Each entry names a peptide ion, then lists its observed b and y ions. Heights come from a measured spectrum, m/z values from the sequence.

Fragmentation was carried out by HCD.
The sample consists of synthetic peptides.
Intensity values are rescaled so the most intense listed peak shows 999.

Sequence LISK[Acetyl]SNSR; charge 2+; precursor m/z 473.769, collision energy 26
MZ: 175.119, RelativeIntensity: 10, label: y1;
MZ: 227.175, RelativeIntensity: 150, label: b2;
MZ: 314.207, RelativeIntensity: 20, label: b3;
MZ: 317.169, RelativeIntensity: 10, label: y5++;
MZ: 360.685, RelativeIntensity: 130, label: y6++;
MZ: 376.194, RelativeIntensity: 20, label: y3;
MZ: 417.227, RelativeIntensity: 70, label: y7++;
MZ: 463.226, RelativeIntensity: 160, label: y4;
MZ: 633.331, RelativeIntensity: 70, label: y5;
MZ: 720.363, RelativeIntensity: 999, label: y6;
MZ: 833.448, RelativeIntensity: 60, label: y7

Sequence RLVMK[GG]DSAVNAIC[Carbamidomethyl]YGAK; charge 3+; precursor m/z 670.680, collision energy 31
MZ: 147.113, RelativeIntensity: 160, label: y1;
MZ: 218.150, RelativeIntensity: 40, label: y2;
MZ: 270.192, RelativeIntensity: 50, label: b2;
MZ: 275.171, RelativeIntensity: 130, label: y3;
MZ: 369.261, RelativeIntensity: 240, label: b3;
MZ: 429.237, RelativeIntensity: 100, label: b6++;
MZ: 438.235, RelativeIntensity: 220, label: y4;
MZ: 472.753, RelativeIntensity: 50, label: b7++;
MZ: 500.301, RelativeIntensity: 380, label: b4;
MZ: 508.271, RelativeIntensity: 120, label: b8++;
MZ: 557.805, RelativeIntensity: 100, label: b9++;
MZ: 598.265, RelativeIntensity: 500, label: y5;
MZ: 650.346, RelativeIntensity: 90, label: b11++;
MZ: 711.349, RelativeIntensity: 519, label: y6;
MZ: 742.439, RelativeIntensity: 130, label: b5;
MZ: 782.387, RelativeIntensity: 549, label: y7;
MZ: 857.466, RelativeIntensity: 230, label: b6;
MZ: 896.429, RelativeIntensity: 999, label: y8;
MZ: 944.498, RelativeIntensity: 100, label: b7;
MZ: 995.498, RelativeIntensity: 330, label: y9;
MZ: 1015.535, RelativeIntensity: 310, label: b8;
MZ: 1066.535, RelativeIntensity: 120, label: y10;
MZ: 1114.604, RelativeIntensity: 80, label: b9;
MZ: 1153.567, RelativeIntensity: 60, label: y11;
MZ: 1268.594, RelativeIntensity: 60, label: y12

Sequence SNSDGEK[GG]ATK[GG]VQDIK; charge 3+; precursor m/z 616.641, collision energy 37
MZ: 147.113, RelativeIntensity: 629, label: y1;
MZ: 202.082, RelativeIntensity: 759, label: b2;
MZ: 260.197, RelativeIntensity: 999, label: y2;
MZ: 289.114, RelativeIntensity: 100, label: b3;
MZ: 375.224, RelativeIntensity: 310, label: y3;
MZ: 422.748, RelativeIntensity: 30, label: y6++;
MZ: 473.272, RelativeIntensity: 40, label: y7++;
MZ: 502.718, RelativeIntensity: 30, label: b9++;
MZ: 503.282, RelativeIntensity: 450, label: y4;
MZ: 590.205, RelativeIntensity: 30, label: b6;
MZ: 602.351, RelativeIntensity: 719, label: y5;
MZ: 629.859, RelativeIntensity: 120, label: y9++;
MZ: 694.381, RelativeIntensity: 80, label: y10++;
MZ: 722.891, RelativeIntensity: 80, label: y11++;
MZ: 780.405, RelativeIntensity: 50, label: y12++;
MZ: 823.921, RelativeIntensity: 70, label: y13++;
MZ: 844.489, RelativeIntensity: 310, label: y6;
MZ: 945.536, RelativeIntensity: 490, label: y7;
MZ: 1004.428, RelativeIntensity: 40, label: b9;
MZ: 1016.573, RelativeIntensity: 509, label: y8;
MZ: 1258.711, RelativeIntensity: 50, label: y9

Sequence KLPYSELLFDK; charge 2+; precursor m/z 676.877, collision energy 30
MZ: 147.113, RelativeIntensity: 40, label: y1;
MZ: 242.186, RelativeIntensity: 180, label: b2;
MZ: 262.140, RelativeIntensity: 50, label: y2;
MZ: 409.208, RelativeIntensity: 60, label: y3;
MZ: 522.292, RelativeIntensity: 60, label: y4;
MZ: 556.287, RelativeIntensity: 679, label: y9++;
MZ: 612.829, RelativeIntensity: 70, label: y10++;
MZ: 635.376, RelativeIntensity: 40, label: y5;
MZ: 764.419, RelativeIntensity: 30, label: y6;
MZ: 831.461, RelativeIntensity: 10, label: b7;
MZ: 851.451, RelativeIntensity: 180, label: y7;
MZ: 944.545, RelativeIntensity: 30, label: b8;
MZ: 1014.514, RelativeIntensity: 110, label: y8;
MZ: 1091.614, RelativeIntensity: 20, label: b9;
MZ: 1111.567, RelativeIntensity: 999, label: y9;
MZ: 1206.641, RelativeIntensity: 30, label: b10;
MZ: 1224.651, RelativeIntensity: 100, label: y10

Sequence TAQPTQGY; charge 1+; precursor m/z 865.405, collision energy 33
MZ: 173.092, RelativeIntensity: 110, label: b2;
MZ: 182.081, RelativeIntensity: 140, label: y1;
MZ: 239.103, RelativeIntensity: 30, label: y2;
MZ: 301.151, RelativeIntensity: 160, label: b3;
MZ: 367.161, RelativeIntensity: 310, label: y3;
MZ: 398.203, RelativeIntensity: 30, label: b4;
MZ: 468.209, RelativeIntensity: 140, label: y4;
MZ: 499.251, RelativeIntensity: 50, label: b5;
MZ: 565.262, RelativeIntensity: 999, label: y5;
MZ: 627.310, RelativeIntensity: 30, label: b6;
MZ: 684.331, RelativeIntensity: 20, label: b7;
MZ: 693.320, RelativeIntensity: 30, label: y6

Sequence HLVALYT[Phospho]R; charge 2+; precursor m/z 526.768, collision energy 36
MZ: 175.119, RelativeIntensity: 999, label: y1;
MZ: 251.150, RelativeIntensity: 490, label: b2;
MZ: 350.219, RelativeIntensity: 60, label: b3;
MZ: 703.317, RelativeIntensity: 20, label: y5;
MZ: 802.386, RelativeIntensity: 20, label: y6

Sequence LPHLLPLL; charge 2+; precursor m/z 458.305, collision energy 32
MZ: 132.102, RelativeIntensity: 579, label: y1;
MZ: 211.144, RelativeIntensity: 190, label: b2;
MZ: 245.186, RelativeIntensity: 150, label: y2;
MZ: 287.689, RelativeIntensity: 50, label: b5++;
MZ: 336.216, RelativeIntensity: 230, label: b6++;
MZ: 342.239, RelativeIntensity: 170, label: y3;
MZ: 348.203, RelativeIntensity: 320, label: b3;
MZ: 455.323, RelativeIntensity: 20, label: y4;
MZ: 461.287, RelativeIntensity: 839, label: b4;
MZ: 574.371, RelativeIntensity: 999, label: b5;
MZ: 671.424, RelativeIntensity: 290, label: b6;
MZ: 784.508, RelativeIntensity: 160, label: b7

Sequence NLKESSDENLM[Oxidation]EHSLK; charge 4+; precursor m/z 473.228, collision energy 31
MZ: 147.113, RelativeIntensity: 789, label: y1;
MZ: 228.134, RelativeIntensity: 420, label: b2;
MZ: 243.140, RelativeIntensity: 60, label: b4++;
MZ: 260.197, RelativeIntensity: 220, label: y2;
MZ: 307.169, RelativeIntensity: 110, label: y5++;
MZ: 347.229, RelativeIntensity: 519, label: y3;
MZ: 380.687, RelativeIntensity: 450, label: y6++;
MZ: 437.229, RelativeIntensity: 909, label: y7++;
MZ: 484.288, RelativeIntensity: 460, label: y4;
MZ: 485.272, RelativeIntensity: 100, label: b4;
MZ: 494.250, RelativeIntensity: 999, label: y8++;
MZ: 554.926, RelativeIntensity: 310, label: y14+++;
MZ: 558.771, RelativeIntensity: 490, label: y9++;
MZ: 572.304, RelativeIntensity: 240, label: b5;
MZ: 613.330, RelativeIntensity: 569, label: y5;
MZ: 616.285, RelativeIntensity: 490, label: y10++;
MZ: 703.317, RelativeIntensity: 230, label: y12++;
MZ: 703.809, RelativeIntensity: 90, label: b12++;
MZ: 760.366, RelativeIntensity: 859, label: y6;
MZ: 767.838, RelativeIntensity: 180, label: y13++;
MZ: 774.363, RelativeIntensity: 170, label: b7;
MZ: 873.450, RelativeIntensity: 250, label: y7;
MZ: 987.493, RelativeIntensity: 70, label: y8

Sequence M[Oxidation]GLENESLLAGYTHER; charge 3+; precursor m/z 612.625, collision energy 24
MZ: 175.119, RelativeIntensity: 50, label: y1;
MZ: 205.064, RelativeIntensity: 200, label: b2;
MZ: 221.114, RelativeIntensity: 10, label: y3++;
MZ: 271.638, RelativeIntensity: 20, label: y4++;
MZ: 304.162, RelativeIntensity: 40, label: y2;
MZ: 318.148, RelativeIntensity: 300, label: b3;
MZ: 353.169, RelativeIntensity: 50, label: y5++;
MZ: 381.680, RelativeIntensity: 160, label: y6++;
MZ: 417.199, RelativeIntensity: 330, label: y7++;
MZ: 441.220, RelativeIntensity: 100, label: y3;
MZ: 447.191, RelativeIntensity: 90, label: b4;
MZ: 473.741, RelativeIntensity: 250, label: y8++;
MZ: 530.283, RelativeIntensity: 90, label: y9++;
MZ: 542.268, RelativeIntensity: 160, label: y4;
MZ: 561.234, RelativeIntensity: 30, label: b5;
MZ: 573.799, RelativeIntensity: 190, label: y10++;
MZ: 638.320, RelativeIntensity: 160, label: y11++;
MZ: 690.276, RelativeIntensity: 60, label: b6;
MZ: 695.341, RelativeIntensity: 460, label: y12++;
MZ: 705.331, RelativeIntensity: 140, label: y5;
MZ: 759.863, RelativeIntensity: 999, label: y13++;
MZ: 762.353, RelativeIntensity: 789, label: y6;
MZ: 777.308, RelativeIntensity: 130, label: b7;
MZ: 816.405, RelativeIntensity: 260, label: y14++;
MZ: 831.377, RelativeIntensity: 20, label: b15++;
MZ: 833.390, RelativeIntensity: 659, label: y7;
MZ: 844.916, RelativeIntensity: 320, label: y15++;
MZ: 890.392, RelativeIntensity: 340, label: b8;
MZ: 946.474, RelativeIntensity: 210, label: y8;
MZ: 1003.477, RelativeIntensity: 80, label: b9;
MZ: 1059.558, RelativeIntensity: 30, label: y9;
MZ: 1074.514, RelativeIntensity: 20, label: b10;
MZ: 1131.535, RelativeIntensity: 30, label: b11;
MZ: 1146.590, RelativeIntensity: 20, label: y10

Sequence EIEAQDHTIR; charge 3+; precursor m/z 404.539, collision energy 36
MZ: 175.119, RelativeIntensity: 749, label: y1;
MZ: 243.134, RelativeIntensity: 40, label: b2;
MZ: 263.658, RelativeIntensity: 340, label: y4++;
MZ: 288.203, RelativeIntensity: 360, label: y2;
MZ: 321.172, RelativeIntensity: 140, label: y5++;
MZ: 385.201, RelativeIntensity: 40, label: y6++;
MZ: 389.251, RelativeIntensity: 899, label: y3;
MZ: 420.720, RelativeIntensity: 200, label: y7++;
MZ: 485.241, RelativeIntensity: 40, label: y8++;
MZ: 526.310, RelativeIntensity: 999, label: y4;
MZ: 641.337, RelativeIntensity: 639, label: y5;
MZ: 769.395, RelativeIntensity: 190, label: y6;
MZ: 840.432, RelativeIntensity: 70, label: y7

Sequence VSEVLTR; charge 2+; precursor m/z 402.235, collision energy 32
MZ: 175.119, RelativeIntensity: 500, label: y1;
MZ: 187.108, RelativeIntensity: 130, label: b2;
MZ: 276.167, RelativeIntensity: 140, label: y2;
MZ: 316.150, RelativeIntensity: 90, label: b3;
MZ: 389.251, RelativeIntensity: 270, label: y3;
MZ: 488.319, RelativeIntensity: 430, label: y4;
MZ: 617.362, RelativeIntensity: 539, label: y5;
MZ: 704.394, RelativeIntensity: 999, label: y6

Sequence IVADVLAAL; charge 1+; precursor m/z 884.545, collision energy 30
MZ: 203.139, RelativeIntensity: 60, label: y2;
MZ: 213.160, RelativeIntensity: 280, label: b2;
MZ: 274.176, RelativeIntensity: 20, label: y3;
MZ: 284.197, RelativeIntensity: 200, label: b3;
MZ: 399.224, RelativeIntensity: 999, label: b4;
MZ: 498.292, RelativeIntensity: 619, label: b5;
MZ: 611.376, RelativeIntensity: 180, label: b6;
MZ: 682.413, RelativeIntensity: 170, label: b7;
MZ: 753.451, RelativeIntensity: 60, label: b8